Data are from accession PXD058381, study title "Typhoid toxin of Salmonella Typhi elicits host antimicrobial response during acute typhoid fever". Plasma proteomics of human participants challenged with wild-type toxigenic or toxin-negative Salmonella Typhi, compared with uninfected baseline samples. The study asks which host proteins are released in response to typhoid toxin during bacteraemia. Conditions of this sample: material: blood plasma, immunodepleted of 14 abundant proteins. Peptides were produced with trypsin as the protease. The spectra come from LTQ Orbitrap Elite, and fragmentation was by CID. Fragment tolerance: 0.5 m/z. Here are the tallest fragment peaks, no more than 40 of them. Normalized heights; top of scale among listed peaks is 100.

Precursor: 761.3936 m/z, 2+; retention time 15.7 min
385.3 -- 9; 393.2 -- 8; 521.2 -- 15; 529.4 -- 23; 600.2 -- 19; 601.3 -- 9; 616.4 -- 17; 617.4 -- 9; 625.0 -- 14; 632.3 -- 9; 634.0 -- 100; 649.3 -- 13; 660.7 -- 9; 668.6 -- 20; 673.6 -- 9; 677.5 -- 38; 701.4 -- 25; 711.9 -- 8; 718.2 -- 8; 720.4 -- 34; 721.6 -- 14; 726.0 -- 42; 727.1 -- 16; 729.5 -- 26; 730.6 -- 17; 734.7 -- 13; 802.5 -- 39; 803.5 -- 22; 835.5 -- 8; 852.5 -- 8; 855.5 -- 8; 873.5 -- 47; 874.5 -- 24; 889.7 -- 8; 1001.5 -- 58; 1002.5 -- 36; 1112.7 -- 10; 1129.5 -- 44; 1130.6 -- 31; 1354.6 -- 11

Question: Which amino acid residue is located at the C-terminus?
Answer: Arginine (R)

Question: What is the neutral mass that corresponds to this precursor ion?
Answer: 1520.773 Da [(m/z − 1.00728) × 2].

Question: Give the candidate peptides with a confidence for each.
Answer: APSHQQATTAGSPLR - 0.99

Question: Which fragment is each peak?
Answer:
385.3: y3 +PLR
529.4: y5 +GS
600.2: y6 +A
701.4: y7 +T
802.5: y8 +T
873.5: y9 +A
1001.5: y10 +Q
1129.5: y11 +Q
634.0: y12^2 +H
677.5: y13^2 +S
726.0: y14^2 +P
393.2: b4
521.2: b5 +Q
649.3: b6 +Q
720.4: b7 +A
855.5: y9-H2O
1112.7: y11-NH3
625.0: y12-H2O^2
668.6: y13-H2O^2
632.3: b6-NH3
601.3: y6 isotope
721.6: b7 isotope
803.5: y8 isotope
874.5: y9 isotope
1002.5: y10 isotope
1130.6: y11 isotope

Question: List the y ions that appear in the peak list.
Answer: y3, y5, y6, y7, y8, y9, y10, y11, y12, y13 and y14.

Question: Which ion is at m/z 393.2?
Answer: The ion b4 gives the peak at m/z 393.2; it corresponds to the first 4 residues (APSH), charge 1+.